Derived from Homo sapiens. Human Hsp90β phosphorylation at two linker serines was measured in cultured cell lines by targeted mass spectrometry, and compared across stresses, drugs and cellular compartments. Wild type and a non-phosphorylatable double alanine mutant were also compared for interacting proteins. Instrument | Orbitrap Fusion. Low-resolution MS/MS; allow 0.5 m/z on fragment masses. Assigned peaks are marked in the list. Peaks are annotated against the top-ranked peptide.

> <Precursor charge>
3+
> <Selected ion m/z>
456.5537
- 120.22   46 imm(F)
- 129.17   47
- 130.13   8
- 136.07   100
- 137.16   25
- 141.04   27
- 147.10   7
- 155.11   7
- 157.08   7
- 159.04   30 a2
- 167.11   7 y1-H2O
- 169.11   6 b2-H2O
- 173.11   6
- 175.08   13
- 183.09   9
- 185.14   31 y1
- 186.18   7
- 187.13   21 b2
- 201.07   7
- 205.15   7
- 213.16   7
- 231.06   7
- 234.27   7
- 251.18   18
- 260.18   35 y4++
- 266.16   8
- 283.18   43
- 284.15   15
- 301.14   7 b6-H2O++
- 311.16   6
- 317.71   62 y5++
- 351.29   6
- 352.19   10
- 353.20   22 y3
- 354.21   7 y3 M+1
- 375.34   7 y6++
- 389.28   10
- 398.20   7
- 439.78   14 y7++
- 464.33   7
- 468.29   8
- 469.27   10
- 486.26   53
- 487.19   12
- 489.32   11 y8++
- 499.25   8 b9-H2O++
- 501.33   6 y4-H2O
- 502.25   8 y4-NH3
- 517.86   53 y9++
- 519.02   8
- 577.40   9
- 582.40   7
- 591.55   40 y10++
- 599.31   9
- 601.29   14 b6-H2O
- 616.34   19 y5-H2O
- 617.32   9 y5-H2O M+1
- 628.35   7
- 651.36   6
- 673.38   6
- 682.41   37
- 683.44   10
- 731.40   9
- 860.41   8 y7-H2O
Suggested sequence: GEFGVEDDR(+10.01)PAR(+10.01)
Match confidence: 99%
Other contenders: none close
Modifications: a heavy SILAC label on R9 and a heavy SILAC label on R12; Error: +0.9 ppm; Organism: Homo sapiens; Observed mass: 1366.639 Da; Order not shown by the fragments: G1-E2, P10-A11